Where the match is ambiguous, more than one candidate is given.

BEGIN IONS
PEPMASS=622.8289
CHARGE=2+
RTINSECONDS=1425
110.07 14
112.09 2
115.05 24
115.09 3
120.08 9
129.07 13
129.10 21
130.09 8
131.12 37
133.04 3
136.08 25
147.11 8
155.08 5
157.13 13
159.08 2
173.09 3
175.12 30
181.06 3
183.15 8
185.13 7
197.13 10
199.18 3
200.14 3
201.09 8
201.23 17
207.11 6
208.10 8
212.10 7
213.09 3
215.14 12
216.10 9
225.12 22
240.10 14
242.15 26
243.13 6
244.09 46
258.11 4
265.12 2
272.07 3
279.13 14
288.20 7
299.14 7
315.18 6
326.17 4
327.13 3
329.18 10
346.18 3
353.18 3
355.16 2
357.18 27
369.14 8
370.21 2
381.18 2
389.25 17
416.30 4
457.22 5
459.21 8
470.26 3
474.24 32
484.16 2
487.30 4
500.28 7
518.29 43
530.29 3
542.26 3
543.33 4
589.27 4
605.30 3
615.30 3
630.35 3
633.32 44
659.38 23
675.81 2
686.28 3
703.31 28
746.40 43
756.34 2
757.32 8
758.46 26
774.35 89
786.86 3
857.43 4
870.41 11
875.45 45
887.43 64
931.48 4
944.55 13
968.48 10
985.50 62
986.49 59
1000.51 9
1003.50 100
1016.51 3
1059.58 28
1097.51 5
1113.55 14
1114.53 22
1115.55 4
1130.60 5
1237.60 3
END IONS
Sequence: LQQEIDETLR
Confidence: 99%
PTMs: none | Formula: C52H89N15O20 | Monoisotopic mass: 1243.6408 Da | Share of listed intensity explained: 39% | Backbone bonds with an ion: 8 of 9
Ions assigned: 112.09 [imm R-NH3] | 175.12 [y(1)] | 225.12 [b(2)-NH3] | 242.15 [b(2)] | 288.20 [y(2)] | 353.18 [b(3)-NH3] | 389.25 [y(3)] | 459.21 [internal IDET] | 500.28 [y(4)-H2O] | 518.29 [y(4)] | 633.32 [y(5)] | 746.40 [y(6)] | 857.43 [y(7)-H2O] | 875.45 [y(7)] | 985.50 [y(8)-H2O] | 986.49 [y(8)-NH3] | 1003.50 [y(8)] | 1113.55 [y(9)-H2O] | 1114.53 [y(9)-NH3]

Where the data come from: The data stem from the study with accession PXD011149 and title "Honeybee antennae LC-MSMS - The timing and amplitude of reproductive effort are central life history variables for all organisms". Sample origin: Apis mellifera. The protease here was trypsin. The experiment used Q Exactive as its mass spectrometer.